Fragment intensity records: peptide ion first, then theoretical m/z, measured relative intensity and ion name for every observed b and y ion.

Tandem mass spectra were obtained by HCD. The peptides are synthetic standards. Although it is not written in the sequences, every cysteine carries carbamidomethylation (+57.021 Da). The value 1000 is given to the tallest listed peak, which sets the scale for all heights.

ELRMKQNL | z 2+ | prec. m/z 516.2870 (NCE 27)
  peak 132.102 493 y(1)
  peak 246.145 410 y(2)
  peak 374.203 141 y(3)
  peak 393.718 244 b(6)²⁺
  peak 395.224 144 y(6)²⁺
  peak 399.235 167 b(3)
  peak 450.740 1000 b(7)²⁺
  peak 451.766 480 y(7)²⁺
  peak 502.298 62 y(4)
  peak 530.276 117 b(4)
  peak 658.370 713 b(5)
  peak 786.429 777 b(6)
  peak 789.440 115 y(6)

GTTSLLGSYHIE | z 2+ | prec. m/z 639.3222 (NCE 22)
  peak 148.060 37 y(1)
  peak 159.076 29 b(2)
  peak 260.124 9 b(3)
  peak 261.145 40 y(2)
  peak 347.156 45 b(4)
  peak 398.203 85 y(3)
  peak 409.706 3 y(7)²⁺
  peak 460.240 204 b(5)
  peak 466.248 13 y(8)²⁺
  peak 509.254 14 b(10)²⁺
  peak 509.764 19 y(9)²⁺
  peak 560.288 111 y(10)²⁺
  peak 561.267 72 y(4)
  peak 565.796 18 b(11)²⁺
  peak 573.324 195 b(6)
  peak 610.812 7 y(11)²⁺
  peak 648.299 156 y(5)
  peak 705.320 1000 y(6)
  peak 717.378 16 b(8)
  peak 818.404 664 y(7)
  peak 880.441 4 b(9)
  peak 931.488 121 y(8)
  peak 1017.500 28 b(10)
  peak 1018.520 117 y(9)
  peak 1119.568 40 y(10)
  peak 1130.584 12 b(11)

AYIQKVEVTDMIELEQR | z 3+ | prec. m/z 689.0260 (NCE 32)
  peak 175.119 93 y(1)
  peak 235.108 308 b(2)
  peak 303.178 273 y(2)
  peak 348.192 88 b(3)
  peak 394.219 17 y(6)²⁺
  peak 416.732 11 b(7)²⁺
  peak 432.220 264 y(3)
  peak 476.250 50 b(4)
  peak 545.304 486 y(4)
  peak 574.303 148 b(10)²⁺
  peak 604.345 20 b(5)
  peak 639.824 19 b(11)²⁺
  peak 674.347 1000 y(5)
  peak 703.414 99 b(6)
  peak 787.431 486 y(6)
  peak 795.414 54 y(13)²⁺
  peak 832.456 165 b(7)
  peak 859.443 17 y(14)²⁺
  peak 915.985 22 y(15)²⁺
  peak 918.471 172 y(7)
  peak 931.525 116 b(8)
  peak 1032.572 21 b(9)
  peak 1033.498 142 y(8)
  peak 1134.546 115 y(9)
  peak 1147.599 196 b(10)
  peak 1233.614 14 y(10)
  peak 1278.640 98 b(11)
  peak 1362.657 35 y(11)
  peak 1461.725 37 y(12)